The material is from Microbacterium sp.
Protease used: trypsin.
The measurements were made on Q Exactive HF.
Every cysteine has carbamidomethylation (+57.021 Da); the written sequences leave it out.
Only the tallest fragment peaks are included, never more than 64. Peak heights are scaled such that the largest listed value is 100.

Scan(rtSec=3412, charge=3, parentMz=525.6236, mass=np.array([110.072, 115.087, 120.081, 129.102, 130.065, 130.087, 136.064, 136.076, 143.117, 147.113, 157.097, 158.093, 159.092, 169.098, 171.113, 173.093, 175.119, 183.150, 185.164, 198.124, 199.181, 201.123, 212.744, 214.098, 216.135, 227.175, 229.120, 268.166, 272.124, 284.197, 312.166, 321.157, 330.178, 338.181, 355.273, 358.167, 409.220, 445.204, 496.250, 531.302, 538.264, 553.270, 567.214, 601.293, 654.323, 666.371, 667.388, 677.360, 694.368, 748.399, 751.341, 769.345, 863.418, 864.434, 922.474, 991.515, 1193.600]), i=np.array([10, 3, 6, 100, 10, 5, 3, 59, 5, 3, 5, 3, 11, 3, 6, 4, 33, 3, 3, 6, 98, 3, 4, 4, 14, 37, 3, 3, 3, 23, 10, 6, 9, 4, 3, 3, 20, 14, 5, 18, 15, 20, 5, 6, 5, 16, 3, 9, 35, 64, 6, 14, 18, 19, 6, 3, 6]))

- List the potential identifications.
  #1 LLGVGGSKDPLEAYR (confidence 99%)

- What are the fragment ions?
  y1+ +R 175.119, y2+ +Y 338.181, y3+ +A 409.220, y4+ +E 538.264, y6+ +PL 748.399, y7+ +D 863.418, y8+ +K 991.515, b2+ +LL 227.175, b3+ +G 284.197, y1-NH3+ 158.093, y2-NH3+ 321.157, a2+ 199.181, int. GV-CO 129.102, int. LG-CO 143.117, int. GV 157.097, int. LG 171.113, int. SK-H2O 198.124, int. SK 216.135, int. GGSK 330.178, imm(Y) 136.076

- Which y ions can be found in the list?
  y1, y2, y3, y4, y6, y7 and y8.

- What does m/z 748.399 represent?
  The identity of the m/z 748.399 peak is y6+: the last 6 residues (PLEAYR), charge 1+.